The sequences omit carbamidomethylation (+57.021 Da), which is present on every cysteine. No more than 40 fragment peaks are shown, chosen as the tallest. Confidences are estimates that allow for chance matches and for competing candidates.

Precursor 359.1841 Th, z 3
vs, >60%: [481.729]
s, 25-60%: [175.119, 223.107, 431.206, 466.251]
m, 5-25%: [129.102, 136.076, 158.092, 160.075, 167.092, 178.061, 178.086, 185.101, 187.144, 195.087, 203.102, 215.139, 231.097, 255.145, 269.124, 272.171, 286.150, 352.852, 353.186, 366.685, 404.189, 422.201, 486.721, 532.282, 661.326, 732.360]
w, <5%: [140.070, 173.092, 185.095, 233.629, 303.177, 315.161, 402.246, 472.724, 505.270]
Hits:
1. LTEAEKNDR	99%
Molecular formula: C43H74N14O18; Calculated mass: 1074.5306 Da; Share of listed intensity explained: 54%
Fragment ions:
158.092: y1-NH3
175.119: y1
187.144: a2
203.102: int. TE-CO
215.139: b2
231.097: int. TE
366.685: y6++
404.189: y3
422.201: y7-H2O++
431.206: y7++
472.724: y8-H2O++
481.729: y8++
532.282: y4
661.326: y5
732.360: y6

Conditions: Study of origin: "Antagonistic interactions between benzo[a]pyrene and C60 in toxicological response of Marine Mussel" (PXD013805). Origin (species): Mytilus galloprovincialis. Cleavage enzyme: trypsin. The mass spectrometer used for acquisition was LTQ Orbitrap Velos.